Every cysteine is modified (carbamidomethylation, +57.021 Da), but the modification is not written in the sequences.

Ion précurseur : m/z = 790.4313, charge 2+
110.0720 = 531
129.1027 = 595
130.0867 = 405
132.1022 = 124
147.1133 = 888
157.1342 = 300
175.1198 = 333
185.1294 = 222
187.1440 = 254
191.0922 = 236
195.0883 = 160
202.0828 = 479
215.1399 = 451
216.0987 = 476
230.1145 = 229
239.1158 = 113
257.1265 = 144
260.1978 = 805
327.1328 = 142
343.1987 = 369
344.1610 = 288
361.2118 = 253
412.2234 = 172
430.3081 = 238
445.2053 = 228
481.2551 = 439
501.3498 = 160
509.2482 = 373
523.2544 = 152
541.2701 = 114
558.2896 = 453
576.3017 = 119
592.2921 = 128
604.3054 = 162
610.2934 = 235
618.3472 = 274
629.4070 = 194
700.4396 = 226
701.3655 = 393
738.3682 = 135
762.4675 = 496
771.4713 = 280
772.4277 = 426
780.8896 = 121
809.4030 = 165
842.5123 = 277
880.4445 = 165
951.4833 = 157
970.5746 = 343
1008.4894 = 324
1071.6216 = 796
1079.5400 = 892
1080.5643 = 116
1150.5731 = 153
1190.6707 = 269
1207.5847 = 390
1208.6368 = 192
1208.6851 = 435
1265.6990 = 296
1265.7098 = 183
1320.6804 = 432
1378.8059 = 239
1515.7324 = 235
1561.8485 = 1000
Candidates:
* SNLGHTQAAAGAAGLIK (favoured)
* SNIGHTQAAAGAAGILK (outside chance)
Leucine and isoleucine cannot be told apart here.
Observed mass: 1578.848 Da
Peak annotations for the first candidate: 110.07 is imm(H); 129.10 is y_1-H2O+; 130.09 is y_1-NH3+; 147.11 is y_1+; 195.09 is internal GH; 202.08 is b_2+; 230.11 is internal TQ; 239.12 is internal HT; 257.13 is internal GAAG; 260.20 is y_2+; 430.31 is y_4+; 481.26 is a_5+; 501.35 is y_5+; 509.25 is b_5+; 592.29 is b_6-H2O+; 604.31 is b_14++; 610.29 is b_6+; 629.41 is y_7+; 700.44 is y_8+; 738.37 is b_7+; 771.47 is y_9+; 809.40 is b_8+; 842.51 is y_10+; 880.44 is b_9+; 951.48 is b_10+; 970.57 is y_11+; 1008.49 is b_11+; 1071.62 is y_12+; 1079.54 is b_12+; 1150.57 is b_13+; 1190.67 is y_13-H2O+; 1207.58 is b_14+; 1208.69 is y_13+; 1265.70 is y_14+; 1320.68 is b_15+; 1378.81 is y_15+

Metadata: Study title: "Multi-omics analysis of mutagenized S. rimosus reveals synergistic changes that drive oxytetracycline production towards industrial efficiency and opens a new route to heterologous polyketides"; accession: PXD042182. Sample species: Streptomyces rimosus subsp. rimosus. The sample: material: cells. Proteolysis: trypsin. Spectra were acquired on Q Exactive HF. Multiply charged fragments may be listed at their singly charged m/z, since the data were charge-deconvoluted.